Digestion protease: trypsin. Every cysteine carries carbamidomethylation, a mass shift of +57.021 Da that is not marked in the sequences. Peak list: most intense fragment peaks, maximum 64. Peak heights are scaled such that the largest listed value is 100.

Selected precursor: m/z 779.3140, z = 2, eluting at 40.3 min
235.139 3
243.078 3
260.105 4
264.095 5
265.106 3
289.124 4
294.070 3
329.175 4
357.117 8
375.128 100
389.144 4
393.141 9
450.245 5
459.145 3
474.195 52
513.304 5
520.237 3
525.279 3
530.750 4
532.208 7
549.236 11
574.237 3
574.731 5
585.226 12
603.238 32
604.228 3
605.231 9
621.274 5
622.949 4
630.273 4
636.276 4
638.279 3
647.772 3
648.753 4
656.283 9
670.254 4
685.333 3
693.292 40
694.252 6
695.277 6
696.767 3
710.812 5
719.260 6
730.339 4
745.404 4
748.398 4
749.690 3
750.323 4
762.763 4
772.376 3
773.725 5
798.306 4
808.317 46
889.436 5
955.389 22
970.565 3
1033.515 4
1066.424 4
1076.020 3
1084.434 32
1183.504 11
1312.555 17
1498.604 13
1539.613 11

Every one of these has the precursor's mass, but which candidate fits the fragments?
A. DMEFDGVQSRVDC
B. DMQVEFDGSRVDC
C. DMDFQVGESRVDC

Which one? B, DMQVEFDGSRVDC.

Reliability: very strong
Peak identities:
m/z 375.128: b3
m/z 474.195: b4
m/z 808.317: y7
m/z 693.292: y6
m/z 1084.434: y9
m/z 603.238: b5
m/z 955.389: y8
m/z 585.226: b5-H2O
m/z 549.236: y4
m/z 1183.504: y10
m/z 393.141: y3
m/z 656.283: y11++
m/z 357.117: b3-H2O
m/z 532.208: y4-NH3
m/z 574.731: b10-NH3++
m/z 260.105: internal MQ
m/z 636.276: y5
m/z 750.323: b6
m/z 1066.424: y9-H2O
m/z 294.070: y2
m/z 647.772: y11-NH3++
m/z 574.237: b10-H2O++